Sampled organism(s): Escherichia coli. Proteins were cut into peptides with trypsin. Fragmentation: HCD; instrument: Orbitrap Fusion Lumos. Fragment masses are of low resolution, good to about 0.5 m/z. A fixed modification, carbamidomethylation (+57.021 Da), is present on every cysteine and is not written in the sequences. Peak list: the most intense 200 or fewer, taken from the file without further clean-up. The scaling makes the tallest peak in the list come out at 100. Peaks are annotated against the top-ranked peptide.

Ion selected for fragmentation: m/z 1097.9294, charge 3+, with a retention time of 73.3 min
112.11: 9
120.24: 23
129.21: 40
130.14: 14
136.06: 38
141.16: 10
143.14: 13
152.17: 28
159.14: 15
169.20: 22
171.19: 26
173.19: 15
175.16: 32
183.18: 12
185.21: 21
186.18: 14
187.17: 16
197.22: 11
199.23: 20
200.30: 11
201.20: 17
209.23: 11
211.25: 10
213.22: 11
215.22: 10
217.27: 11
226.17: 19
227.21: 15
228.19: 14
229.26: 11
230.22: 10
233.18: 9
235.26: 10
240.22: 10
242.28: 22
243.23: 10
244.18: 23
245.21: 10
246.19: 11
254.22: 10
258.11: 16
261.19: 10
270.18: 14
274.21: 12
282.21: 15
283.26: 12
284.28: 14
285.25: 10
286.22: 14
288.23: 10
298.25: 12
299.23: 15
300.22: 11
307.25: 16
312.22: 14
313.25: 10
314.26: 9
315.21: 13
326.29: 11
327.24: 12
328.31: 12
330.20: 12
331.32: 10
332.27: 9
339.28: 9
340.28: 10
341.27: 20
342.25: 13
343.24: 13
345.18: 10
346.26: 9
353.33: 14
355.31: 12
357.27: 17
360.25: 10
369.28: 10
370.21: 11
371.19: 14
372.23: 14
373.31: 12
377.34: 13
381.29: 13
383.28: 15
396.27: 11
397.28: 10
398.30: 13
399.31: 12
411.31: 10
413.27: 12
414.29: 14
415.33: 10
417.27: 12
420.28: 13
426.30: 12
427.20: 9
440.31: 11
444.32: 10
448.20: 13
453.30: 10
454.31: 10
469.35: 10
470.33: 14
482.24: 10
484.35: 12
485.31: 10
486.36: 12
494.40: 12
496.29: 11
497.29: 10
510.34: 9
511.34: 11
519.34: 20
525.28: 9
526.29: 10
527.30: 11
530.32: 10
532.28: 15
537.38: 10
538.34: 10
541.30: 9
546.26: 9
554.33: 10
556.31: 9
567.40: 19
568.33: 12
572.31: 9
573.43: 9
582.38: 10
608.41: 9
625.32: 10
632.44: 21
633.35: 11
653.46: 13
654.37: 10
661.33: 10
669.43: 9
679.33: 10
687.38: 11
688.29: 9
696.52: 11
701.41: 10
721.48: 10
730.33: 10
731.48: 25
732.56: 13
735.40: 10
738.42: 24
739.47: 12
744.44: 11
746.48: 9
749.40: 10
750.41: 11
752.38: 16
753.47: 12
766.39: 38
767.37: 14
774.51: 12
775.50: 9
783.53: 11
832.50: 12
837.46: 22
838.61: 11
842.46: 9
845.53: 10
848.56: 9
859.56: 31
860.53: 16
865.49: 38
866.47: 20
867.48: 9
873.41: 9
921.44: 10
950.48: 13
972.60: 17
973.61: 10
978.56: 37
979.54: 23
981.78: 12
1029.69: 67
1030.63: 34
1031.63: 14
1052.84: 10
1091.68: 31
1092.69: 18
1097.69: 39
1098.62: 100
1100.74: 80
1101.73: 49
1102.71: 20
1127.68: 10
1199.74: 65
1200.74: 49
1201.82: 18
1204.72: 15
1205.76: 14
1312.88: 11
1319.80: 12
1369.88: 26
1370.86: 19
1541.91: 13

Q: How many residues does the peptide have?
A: The peptide is 33 residues long.

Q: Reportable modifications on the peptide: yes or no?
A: No, nothing to report.

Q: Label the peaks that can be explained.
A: a(2)+ at 143.14; b(2)+ at 171.19; y(1)+ at 175.16; b(3)+ at 242.28; y(2)+ at 246.19; y(3)-NH3+ at 360.25; b(4)+ at 371.19; y(3)+ at 377.34; y(5)+ at 519.34; b(6)-H2O+ at 554.33; b(6)+ at 572.31; y(6)+ at 632.44; y(6)+ iso1 at 633.35; y(7)+ at 731.48; y(7)+ iso1 at 732.56; a(8)+ at 738.42; b(8)+ at 766.39; b(8)+ iso1 at 767.37; y(8)+ at 859.56; y(8)+ iso1 at 860.53; b(9)+ at 865.49; b(9)+ iso1 at 866.47; y(9)+ at 972.60; y(9)+ iso1 at 973.61; b(10)+ at 978.56; b(10)+ iso1 at 979.54; y(10)+ at 1029.69; y(10)+ iso1 at 1030.63; b(11)+ at 1091.68; b(11)+ iso1 at 1092.69; y(11)+ at 1100.74; y(11)+ iso1 at 1101.73; y(12)+ at 1199.74; y(12)+ iso1 at 1200.74; b(12)+ at 1204.72; b(12)+ iso1 at 1205.76; y(13)+ at 1312.88; b(13)+ at 1319.80; y(14)+ at 1369.88; y(14)+ iso1 at 1370.86; y(16)+ at 1541.91

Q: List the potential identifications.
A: IGAENSGHVILLDKTTTGDGIVAGLQVLAAMAR, high, 99%

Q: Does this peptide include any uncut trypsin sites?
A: Missed cleavage count: 1; located after K14.